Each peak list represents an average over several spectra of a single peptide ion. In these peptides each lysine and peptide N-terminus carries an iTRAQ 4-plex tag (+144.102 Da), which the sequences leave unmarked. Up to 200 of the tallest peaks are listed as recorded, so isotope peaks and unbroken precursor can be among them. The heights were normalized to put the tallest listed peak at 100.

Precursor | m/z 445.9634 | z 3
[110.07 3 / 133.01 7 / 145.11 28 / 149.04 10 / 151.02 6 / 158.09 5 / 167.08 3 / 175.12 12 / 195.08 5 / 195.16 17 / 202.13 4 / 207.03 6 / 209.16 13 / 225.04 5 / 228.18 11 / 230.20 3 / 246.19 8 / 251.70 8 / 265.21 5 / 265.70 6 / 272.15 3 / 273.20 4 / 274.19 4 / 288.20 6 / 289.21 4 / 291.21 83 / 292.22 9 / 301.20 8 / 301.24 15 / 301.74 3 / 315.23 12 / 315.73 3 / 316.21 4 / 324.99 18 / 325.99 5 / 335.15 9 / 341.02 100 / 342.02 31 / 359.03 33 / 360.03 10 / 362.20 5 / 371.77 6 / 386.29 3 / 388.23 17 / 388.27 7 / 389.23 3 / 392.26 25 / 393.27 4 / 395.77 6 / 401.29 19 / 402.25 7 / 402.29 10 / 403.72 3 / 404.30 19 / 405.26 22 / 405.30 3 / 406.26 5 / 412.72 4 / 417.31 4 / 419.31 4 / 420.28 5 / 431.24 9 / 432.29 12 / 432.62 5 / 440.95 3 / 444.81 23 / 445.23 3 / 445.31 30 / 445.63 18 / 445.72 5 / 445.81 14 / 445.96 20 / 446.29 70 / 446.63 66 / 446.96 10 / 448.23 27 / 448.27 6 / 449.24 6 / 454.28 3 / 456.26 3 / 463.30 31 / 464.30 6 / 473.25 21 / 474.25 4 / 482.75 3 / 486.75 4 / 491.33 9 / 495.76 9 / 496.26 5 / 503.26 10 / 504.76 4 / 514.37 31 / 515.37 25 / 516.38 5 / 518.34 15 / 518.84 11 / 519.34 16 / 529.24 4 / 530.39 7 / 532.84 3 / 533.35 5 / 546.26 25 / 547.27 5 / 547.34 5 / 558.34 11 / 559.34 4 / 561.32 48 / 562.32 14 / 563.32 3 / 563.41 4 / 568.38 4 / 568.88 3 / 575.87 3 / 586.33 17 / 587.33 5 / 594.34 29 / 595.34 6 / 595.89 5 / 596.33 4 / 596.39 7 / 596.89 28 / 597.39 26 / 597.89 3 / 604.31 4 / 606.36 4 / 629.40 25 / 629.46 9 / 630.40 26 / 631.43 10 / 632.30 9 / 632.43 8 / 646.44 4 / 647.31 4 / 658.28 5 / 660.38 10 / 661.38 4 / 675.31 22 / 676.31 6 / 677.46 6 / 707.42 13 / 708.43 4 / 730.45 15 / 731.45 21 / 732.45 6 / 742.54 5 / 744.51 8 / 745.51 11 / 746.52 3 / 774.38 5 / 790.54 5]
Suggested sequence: KIVLMATK (near certain)
Mods: only the fixed ones; Molecular formula: C53[13C]9H114N13[15N]3O13S; Explained intensity: 19%
Ion assignments:
whole tag 145.11
b1(2+) 209.16
b2(2+) 265.70
y1-H2O 273.20
y1-NH3 274.19
y1 291.21
y1 13C 292.22
b3(2+) 315.23
b3(2+) 13C 315.73
b4(2+) 371.77
y2 392.26
y2 13C 393.27
b1 417.31
prec(3+) 445.96
y3 463.30
y3 13C 464.30
b2 530.39
y4 594.34
y4 13C 595.34
b3 629.46
y5 707.42
y5 13C 708.43
b4 742.54

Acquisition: In terms of species, the sample is from Plasmodium falciparum. Peptides were fragmented with HCD.